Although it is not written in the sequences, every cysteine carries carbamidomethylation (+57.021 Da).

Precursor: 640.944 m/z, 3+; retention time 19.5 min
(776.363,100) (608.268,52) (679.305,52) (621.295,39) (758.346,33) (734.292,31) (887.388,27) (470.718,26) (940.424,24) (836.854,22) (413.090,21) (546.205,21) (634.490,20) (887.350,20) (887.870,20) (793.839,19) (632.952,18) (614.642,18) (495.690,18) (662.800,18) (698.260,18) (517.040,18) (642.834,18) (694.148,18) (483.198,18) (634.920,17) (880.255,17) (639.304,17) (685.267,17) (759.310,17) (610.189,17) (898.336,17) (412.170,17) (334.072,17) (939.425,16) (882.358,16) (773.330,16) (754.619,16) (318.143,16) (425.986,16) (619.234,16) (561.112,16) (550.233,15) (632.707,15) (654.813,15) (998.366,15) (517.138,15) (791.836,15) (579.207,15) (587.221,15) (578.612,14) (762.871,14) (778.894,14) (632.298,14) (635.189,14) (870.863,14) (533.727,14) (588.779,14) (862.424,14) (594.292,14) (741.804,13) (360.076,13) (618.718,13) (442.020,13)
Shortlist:
1. FTSTCHFTYPASHDLH - 0.99
Modifications: only the fixed ones
Chemical formula: C86H117N23O26S
Calculated mass: 1919.8261 Da
Share of listed intensity explained: 34%
Bond coverage: 8 of 15
Cleavage: one end was not made by the enzyme
Order not fixed by the main ion series: S3-C5, F7-T8, S12-H16
Assignments: {"b3-18": 318.143, "internal TCHF": 546.205, "b5-18": 579.207, "y5": 608.268, "internal PASHDL": 621.295, "y11^2+": 662.800, "y6": 679.305, "b6": 734.292, "y7-18": 758.346, "y7": 776.363, "y14^2+": 836.854, "y15^2+": 887.388, "y8": 939.425}

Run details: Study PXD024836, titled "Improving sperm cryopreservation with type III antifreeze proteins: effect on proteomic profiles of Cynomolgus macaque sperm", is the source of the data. The sample: organism: Macaca fascicularis; material: sperm. Proteolytic enzyme: trypsin. Recorded on timsTOF Pro.